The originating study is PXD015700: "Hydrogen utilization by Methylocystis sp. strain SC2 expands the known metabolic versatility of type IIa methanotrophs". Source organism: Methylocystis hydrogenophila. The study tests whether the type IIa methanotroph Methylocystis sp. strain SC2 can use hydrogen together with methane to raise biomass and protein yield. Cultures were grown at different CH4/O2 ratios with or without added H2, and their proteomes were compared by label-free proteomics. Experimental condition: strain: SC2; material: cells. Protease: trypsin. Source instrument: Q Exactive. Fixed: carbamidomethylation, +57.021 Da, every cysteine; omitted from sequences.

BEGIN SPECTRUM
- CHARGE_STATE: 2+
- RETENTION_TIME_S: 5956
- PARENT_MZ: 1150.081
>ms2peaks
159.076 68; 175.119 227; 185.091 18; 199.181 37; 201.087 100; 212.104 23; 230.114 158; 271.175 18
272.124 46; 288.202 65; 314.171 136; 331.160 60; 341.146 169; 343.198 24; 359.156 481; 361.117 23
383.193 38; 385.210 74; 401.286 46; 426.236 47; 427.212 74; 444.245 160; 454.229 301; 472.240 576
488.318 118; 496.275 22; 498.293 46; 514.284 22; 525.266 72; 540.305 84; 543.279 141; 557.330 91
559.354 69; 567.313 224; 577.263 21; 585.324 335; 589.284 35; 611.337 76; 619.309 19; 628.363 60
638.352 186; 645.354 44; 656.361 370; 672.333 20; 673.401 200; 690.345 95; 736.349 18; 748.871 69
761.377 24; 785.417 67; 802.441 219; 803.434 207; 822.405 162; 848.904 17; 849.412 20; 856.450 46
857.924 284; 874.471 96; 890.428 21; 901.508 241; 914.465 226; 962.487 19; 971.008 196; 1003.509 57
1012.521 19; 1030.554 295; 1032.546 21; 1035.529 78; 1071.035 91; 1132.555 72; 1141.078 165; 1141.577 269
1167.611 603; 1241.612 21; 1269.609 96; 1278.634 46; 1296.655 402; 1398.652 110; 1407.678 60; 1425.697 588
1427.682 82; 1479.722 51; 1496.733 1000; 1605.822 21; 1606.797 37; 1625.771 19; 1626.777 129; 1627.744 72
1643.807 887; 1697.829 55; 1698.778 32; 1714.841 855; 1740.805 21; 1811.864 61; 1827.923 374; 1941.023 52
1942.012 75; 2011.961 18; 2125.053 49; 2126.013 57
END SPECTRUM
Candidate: SAAELLAFAEEHEVENASLLR, probability 0.99
PTMs: none
Calculated mass: 2298.1492 Da
Share of listed intensity explained: 89%
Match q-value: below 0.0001
Precursor neutral mass: 2298.147 Da
Order not fixed by the main ion series: S1-A2
Peaks accounted for:
175.119,y1
288.202,y2
401.286,y3
488.318,y4
559.354,y5
673.401,y6
802.441,y7
901.508,y8
1030.554,y9
1167.611,y10
1296.655,y11
1425.697,y12
1496.733,y13
748.871,y13 2+
1643.807,y14
822.405,y14 2+
1714.841,y15
857.924,y15 2+
1827.923,y16
914.465,y16 2+
1941.023,y17
971.008,y17 2+
1035.529,y18 2+
159.076,b2
230.114,b3
359.156,b4
472.240,b5
585.324,b6
656.361,b7
803.434,b8
874.471,b9
1003.509,b10
1132.555,b11
1269.609,b12
1398.652,b13
1626.777,b15
1740.805,b16
2011.961,b19
2125.053,b20
271.175,y2-NH3
1278.634,y11-H2O
1407.678,y12-H2O
849.412,y15-NH3 2+
962.487,y17-NH3 2+
212.104,b3-H2O
341.146,b4-H2O
454.229,b5-H2O
567.313,b6-H2O
638.352,b7-H2O
785.417,b8-H2O
856.450,b9-H2O
1479.722,b14-H2O
331.160,a4
444.245,a5
557.330,a6
628.363,a7
1241.612,a12
1141.078,precursor-H2O 2+
1141.577,precursor-NH3 2+
201.087,int(AE)
272.124,int(AAE)
314.171,int(AEL)
385.210,int(AAEL)
1942.012,y17 isotope